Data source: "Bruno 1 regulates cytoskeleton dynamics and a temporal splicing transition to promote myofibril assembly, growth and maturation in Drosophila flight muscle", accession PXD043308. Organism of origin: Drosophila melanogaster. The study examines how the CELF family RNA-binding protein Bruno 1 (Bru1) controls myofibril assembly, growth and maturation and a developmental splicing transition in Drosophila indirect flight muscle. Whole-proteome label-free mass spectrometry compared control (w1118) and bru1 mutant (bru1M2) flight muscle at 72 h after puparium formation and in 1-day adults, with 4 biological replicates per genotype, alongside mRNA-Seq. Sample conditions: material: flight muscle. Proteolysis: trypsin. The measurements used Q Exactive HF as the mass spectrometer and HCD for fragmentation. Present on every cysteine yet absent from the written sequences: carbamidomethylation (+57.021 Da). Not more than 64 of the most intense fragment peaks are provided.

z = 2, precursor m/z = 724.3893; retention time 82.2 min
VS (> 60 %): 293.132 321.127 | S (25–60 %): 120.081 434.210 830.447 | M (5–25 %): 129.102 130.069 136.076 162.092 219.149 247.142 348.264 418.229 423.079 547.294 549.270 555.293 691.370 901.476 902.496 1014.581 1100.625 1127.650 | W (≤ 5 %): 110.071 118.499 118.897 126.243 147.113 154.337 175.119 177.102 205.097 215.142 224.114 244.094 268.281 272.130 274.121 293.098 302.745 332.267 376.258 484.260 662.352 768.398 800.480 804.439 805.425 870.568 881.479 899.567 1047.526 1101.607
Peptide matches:
1. [+26.0157]-YMILAPAIMAAEK (85%)
2. anything else (15%)
Theoretical neutral mass: 1446.7615 Da | Error: +1.8 ppm | Intensity explained: 62% | Cleavages seen: 8 of 12 | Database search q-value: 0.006 | Protein: Isoform 11e of Myosin heavy chain, muscle (Mhc, P05661-13) | Taxon: Drosophila melanogaster | Observed mass: 1446.764 Da
Matched peaks: a2 at 293.132, b2 at 321.127, y8 at 830.447, b3 at 434.210, y9 at 901.476, y11 at 1127.650, y4 at 418.229, internal-PAIMAA at 555.293, imm. Y at 136.076, b4 at 547.294, a1 at 162.092, y5 at 549.270, y1-18 at 129.102, internal-MAA at 274.121, internal-PAIMA at 484.260, y6 at 662.352, y1 at 147.113